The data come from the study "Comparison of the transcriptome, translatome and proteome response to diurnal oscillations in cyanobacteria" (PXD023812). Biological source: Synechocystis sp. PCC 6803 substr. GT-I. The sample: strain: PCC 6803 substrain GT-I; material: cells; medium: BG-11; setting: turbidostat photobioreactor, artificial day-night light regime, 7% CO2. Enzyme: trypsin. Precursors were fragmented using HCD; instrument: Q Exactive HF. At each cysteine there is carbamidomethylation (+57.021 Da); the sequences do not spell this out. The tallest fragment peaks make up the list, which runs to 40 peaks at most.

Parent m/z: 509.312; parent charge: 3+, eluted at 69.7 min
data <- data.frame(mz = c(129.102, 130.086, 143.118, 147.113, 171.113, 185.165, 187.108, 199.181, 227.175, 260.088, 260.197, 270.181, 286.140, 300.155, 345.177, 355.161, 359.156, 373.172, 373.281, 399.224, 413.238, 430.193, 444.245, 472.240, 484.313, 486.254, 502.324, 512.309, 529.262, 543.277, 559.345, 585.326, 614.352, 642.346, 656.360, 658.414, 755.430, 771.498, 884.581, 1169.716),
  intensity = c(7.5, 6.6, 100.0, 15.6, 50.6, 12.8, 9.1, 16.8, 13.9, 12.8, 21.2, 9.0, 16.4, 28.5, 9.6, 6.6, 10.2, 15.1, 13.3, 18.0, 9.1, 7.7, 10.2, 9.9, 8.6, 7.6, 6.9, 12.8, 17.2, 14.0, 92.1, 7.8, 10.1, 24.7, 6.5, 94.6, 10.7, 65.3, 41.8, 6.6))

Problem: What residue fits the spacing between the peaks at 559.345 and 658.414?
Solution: The separation is 99.069, consistent with valine (V) at residue mass 99.068.

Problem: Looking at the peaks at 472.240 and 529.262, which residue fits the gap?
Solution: Between the peaks lies a gap of 57.022, matching glycine (G), for which the residue mass is 57.021.

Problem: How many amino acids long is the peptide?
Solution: Peptide length = 15 residues.

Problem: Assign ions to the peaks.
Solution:
147.113	y1 +K
260.197	y2 +L
373.281	y3 +L
502.324	y4 +E
559.345	y5 +G
658.414	y6 +V
771.498	y7 +L
884.581	y8 +L
1169.716	y11 +DGI
171.113	b2 +AV
270.181	b3 +V
472.240	b5 +SD
529.262	b6 +G
642.346	b7 +I
755.430	b8 +L
129.102	y1-H2O
130.086	y1-NH3
484.313	y4-H2O
143.118	a2
444.245	a5
614.352	a7
187.108	int. VS
199.181	int. IL-CO
227.175	int. IL
260.088	int. SDG
286.140	int. DGI
300.155	int. GEL
359.156	int. VSDG
373.172	int. SDGI
399.224	int. DGIL
413.238	int. GELL

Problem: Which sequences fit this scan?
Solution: AVVSDGILLVGELLK (0.99)